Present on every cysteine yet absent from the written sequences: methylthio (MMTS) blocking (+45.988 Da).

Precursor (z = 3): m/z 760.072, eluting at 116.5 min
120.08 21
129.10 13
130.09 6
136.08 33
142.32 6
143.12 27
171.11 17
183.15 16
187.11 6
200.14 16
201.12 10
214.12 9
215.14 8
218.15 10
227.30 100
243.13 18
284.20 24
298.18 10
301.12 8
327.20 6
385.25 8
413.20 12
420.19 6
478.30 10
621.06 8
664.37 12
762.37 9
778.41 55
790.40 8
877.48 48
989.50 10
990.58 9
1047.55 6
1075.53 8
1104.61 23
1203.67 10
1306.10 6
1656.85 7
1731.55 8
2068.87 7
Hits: {"GIIEPISDSYVNLVNADFIAK": 0.99}
Modified residues: none | Theoretical neutral mass: 2277.1893 Da | Share of listed intensity explained: 67% | Bonds covered: 9 of 20 | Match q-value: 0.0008 | From protein: D-3-phosphoglycerate dehydrogenase 2, chloroplastic (PGDH2, O04130) | Residues: 458-478 | Species: Arabidopsis thaliana | Observed mass: 2277.194 Da
Fragment assignments:
120.08,immonium F
129.10,y(1)-18
130.09,y(1)-17
136.08,immonium Y
143.12,a(2)
171.11,b(2)
200.14,y(2)-18
201.12,y(2)-17
214.12,internal-VN
215.14,internal-IE-28
218.15,y(2)
243.13,internal-IE
284.20,b(3)
298.18,internal-PIS
301.12,internal-NAD
327.20,internal-VNL
413.20,internal-PISD
478.30,y(4)
664.37,y(6)
778.41,y(7)
877.48,y(8)
989.50,y(18)-17^2
1075.53,b(10)
1104.61,y(10)
1203.67,y(11)

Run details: The origin of the sample is Arabidopsis thaliana. The sample was digested using trypsin. Acquisition: HCD on Orbitrap Exploris 480.